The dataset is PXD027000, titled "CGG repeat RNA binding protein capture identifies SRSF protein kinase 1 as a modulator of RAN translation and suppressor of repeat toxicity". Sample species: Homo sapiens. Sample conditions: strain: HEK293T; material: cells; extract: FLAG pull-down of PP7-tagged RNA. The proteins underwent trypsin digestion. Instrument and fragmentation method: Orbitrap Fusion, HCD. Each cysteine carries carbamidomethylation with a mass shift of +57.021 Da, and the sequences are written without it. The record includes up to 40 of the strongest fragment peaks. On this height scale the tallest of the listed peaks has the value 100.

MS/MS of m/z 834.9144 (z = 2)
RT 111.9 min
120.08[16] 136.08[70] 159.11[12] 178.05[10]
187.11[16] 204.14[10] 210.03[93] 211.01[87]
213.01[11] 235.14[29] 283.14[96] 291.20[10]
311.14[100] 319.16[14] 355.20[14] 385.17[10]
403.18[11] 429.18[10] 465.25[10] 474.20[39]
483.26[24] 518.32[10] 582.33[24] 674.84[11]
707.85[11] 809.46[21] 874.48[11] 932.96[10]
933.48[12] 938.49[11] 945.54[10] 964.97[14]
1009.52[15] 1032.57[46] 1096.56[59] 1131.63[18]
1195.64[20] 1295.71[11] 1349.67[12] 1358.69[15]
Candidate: YFYVSAEQVVQGM[Oxidation]K[Label:2H(4)] 99%
Monoisotopic mass: 1667.8167 Da
Mass error: -1.5 ppm
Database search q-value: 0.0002
Protein match: Thioredoxin domain-containing protein 12 (TXNDC12, O95881)
Taxon: Homo sapiens
Precursor neutral mass: 1667.814 Da
Annotated peaks:
* 120.08 = immonium F
* 136.08 = immonium Y
* 159.11 = internal VS-CO
* 187.11 = internal VS
* 283.14 = a2+
* 311.14 = b2+
* 355.20 = y3+
* 465.25 = y4-H2O+
* 474.20 = b3+
* 483.26 = y4+
* 518.32 = y5-CH4SO+
* 582.33 = y5+
* 809.46 = y7+
* 938.49 = y8+
* 945.54 = y9-CH4SO+
* 1009.52 = y9+
* 1032.57 = y10-CH4SO+
* 1096.56 = y10+
* 1131.63 = y11-CH4SO+
* 1195.64 = y11+
* 1358.69 = y12+